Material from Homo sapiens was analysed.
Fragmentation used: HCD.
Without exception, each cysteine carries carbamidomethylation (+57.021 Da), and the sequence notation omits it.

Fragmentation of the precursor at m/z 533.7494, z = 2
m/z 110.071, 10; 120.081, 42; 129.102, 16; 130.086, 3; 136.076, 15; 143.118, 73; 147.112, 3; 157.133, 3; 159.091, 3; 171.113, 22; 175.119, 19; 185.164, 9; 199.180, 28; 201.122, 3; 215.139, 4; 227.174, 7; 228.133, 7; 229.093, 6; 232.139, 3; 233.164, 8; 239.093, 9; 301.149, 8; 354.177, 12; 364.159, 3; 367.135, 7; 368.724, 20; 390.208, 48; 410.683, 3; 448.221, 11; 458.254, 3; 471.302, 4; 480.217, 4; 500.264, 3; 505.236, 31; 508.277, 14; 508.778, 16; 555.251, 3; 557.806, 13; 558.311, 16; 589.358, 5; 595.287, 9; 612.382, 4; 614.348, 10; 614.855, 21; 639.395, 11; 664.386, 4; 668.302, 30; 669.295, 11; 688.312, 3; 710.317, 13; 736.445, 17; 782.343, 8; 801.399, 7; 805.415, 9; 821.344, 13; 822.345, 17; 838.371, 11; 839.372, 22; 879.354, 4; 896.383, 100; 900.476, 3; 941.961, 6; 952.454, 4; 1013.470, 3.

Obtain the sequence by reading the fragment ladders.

The precursor appears at m/z 533.7494 with charge 2+; its neutral mass is 1065.484 Da.

Beginning at water plus a proton (19.018), read the y ions from the C-terminus:
y1 175.119: +156.101 = R
y2 232.139: +57.020 = G
y4 390.208: +158.069 = tentatively A + S, or G + T, order unknown
y5 505.236: +115.028 = D
y6 668.302: +163.066 = Y
y7 782.343: +114.041 = N
y8 839.372: +57.029 = G
y9 896.383: +57.011 = G
Spacing between the final y ion and MH+: 170.11 = tentatively A + V, or G + L/I, order unknown

b series from the N-terminal end, starting value H+ (1.007):
b2 171.113: +170.106 = tentatively A + V, or G + L/I, order unknown
b3 228.133: +57.020 = G

These steps get as far as {170.106}GGNYD{158.069}GR, leaving the gaps open.

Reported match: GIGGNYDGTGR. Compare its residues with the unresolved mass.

The gap of 170.106 is GI, calculated 170.106.
The gap of 158.069 is GT, calculated 158.069.
Total: 1065.484 Da calculated, 1065.484 Da from the precursor.

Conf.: 99%
Ions assigned:
896.383: y9+
143.118: a2+
390.208: y4+
505.236: y5+
668.302: y6+
839.372: y8+
171.113: b2+
175.119: y1+
822.345: y8-NH3+
136.076: Imm-Y
821.344: y8-H2O+
782.343: y7+
228.133: b3+
229.093: GGN internal
879.354: y9-NH3+
232.139: y2+